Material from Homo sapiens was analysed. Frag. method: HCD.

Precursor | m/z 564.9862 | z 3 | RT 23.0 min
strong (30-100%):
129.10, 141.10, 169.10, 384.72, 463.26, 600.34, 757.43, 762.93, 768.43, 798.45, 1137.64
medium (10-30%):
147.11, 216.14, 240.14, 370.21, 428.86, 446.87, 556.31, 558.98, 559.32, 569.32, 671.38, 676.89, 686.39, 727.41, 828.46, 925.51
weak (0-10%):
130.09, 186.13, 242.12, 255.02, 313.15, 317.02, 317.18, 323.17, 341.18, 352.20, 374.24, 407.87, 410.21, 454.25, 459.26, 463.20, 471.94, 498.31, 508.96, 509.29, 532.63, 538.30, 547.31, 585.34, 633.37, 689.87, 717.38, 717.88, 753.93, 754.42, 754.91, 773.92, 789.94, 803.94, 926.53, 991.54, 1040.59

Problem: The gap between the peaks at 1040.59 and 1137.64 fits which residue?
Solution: Subtraction gives 97.05, which matches the residue mass of proline (P) (97.05).

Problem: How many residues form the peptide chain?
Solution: Number of residues: 17.

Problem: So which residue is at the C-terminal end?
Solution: Lysine, written K.

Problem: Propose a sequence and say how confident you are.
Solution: PAATSKPSGKPAPENLK [firm]

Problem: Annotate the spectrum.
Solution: 768.43 -> y7, 762.93 -> y15^2, 169.10 -> b2, 141.10 -> a2, 798.45 -> y16^2, 600.34 -> y5, 1137.64 -> y11, 129.10 -> y1-H2O, 463.26 -> b10^2, 384.72 -> y7^2, 727.41 -> y14^2, 569.32 -> y11^2, 370.21 -> int(KPSG), 240.14 -> b3, 925.51 -> b10, 559.32 -> precursor-NH3^3, 216.14 -> int(SK), 676.89 -> y13^2, 558.98 -> precursor-H2O^3, 556.31 -> b6, 671.38 -> y6, 147.11 -> y1, 341.18 -> b4, 633.37 -> y12^2, 509.29 -> y15^3 iso1, 323.17 -> b4-H2O, 508.96 -> y15^3, 374.24 -> y3, 754.42 -> y15-NH3^2, 753.93 -> y15-H2O^2, 789.94 -> y16-NH3^2, 532.63 -> y16^3, 410.21 -> b5-H2O, 130.09 -> y1-NH3, 538.30 -> b6-H2O, 317.18 -> int(TSK), 547.31 -> b12^2, 717.38 -> b15^2, 186.13 -> int(GK), 1040.59 -> y10, 242.12 -> int(PSG), 773.92 -> b16^2